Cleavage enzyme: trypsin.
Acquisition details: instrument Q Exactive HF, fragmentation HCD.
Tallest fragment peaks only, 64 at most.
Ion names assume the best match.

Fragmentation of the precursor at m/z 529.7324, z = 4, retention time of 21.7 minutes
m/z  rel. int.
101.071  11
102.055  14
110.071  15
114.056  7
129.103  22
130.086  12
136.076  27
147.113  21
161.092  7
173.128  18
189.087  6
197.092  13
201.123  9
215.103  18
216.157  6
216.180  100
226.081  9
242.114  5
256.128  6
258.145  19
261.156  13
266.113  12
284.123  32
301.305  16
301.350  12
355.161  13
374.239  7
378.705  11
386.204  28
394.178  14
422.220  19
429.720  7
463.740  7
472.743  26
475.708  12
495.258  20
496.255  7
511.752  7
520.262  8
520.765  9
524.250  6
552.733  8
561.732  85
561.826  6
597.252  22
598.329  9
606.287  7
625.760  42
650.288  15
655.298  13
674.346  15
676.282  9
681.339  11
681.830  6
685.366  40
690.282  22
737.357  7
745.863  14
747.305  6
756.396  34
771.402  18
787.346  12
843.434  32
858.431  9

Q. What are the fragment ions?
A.
147.113: y1
495.258: y4
737.357: y6
650.288: b5
787.346: b6
394.178: b6++
475.708: b7++
561.732: b9++
597.252: b10++
625.760: b11++
690.282: b12++
747.305: b13++
129.103: y1-H2O
130.086: y1-NH3
258.145: y2-NH3
606.287: y5-NH3
552.733: b9-H2O++
101.071: immonium Q
102.055: immonium E
110.071: immonium H
136.076: immonium Y

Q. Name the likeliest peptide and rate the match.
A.
  RTNYDHYGDAGENQGYQK | 99%

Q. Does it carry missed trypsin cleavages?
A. The peptide has 1, after R1.

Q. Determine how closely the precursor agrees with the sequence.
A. Taking 529.7333 as the calculated m/z, the error equals -1.8 ppm.

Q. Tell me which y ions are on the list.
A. y1, y4 and y6.

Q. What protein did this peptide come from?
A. DnaJ homolog subfamily C member 16 (Dnajc16, Q80TN4), residues 86 to 103.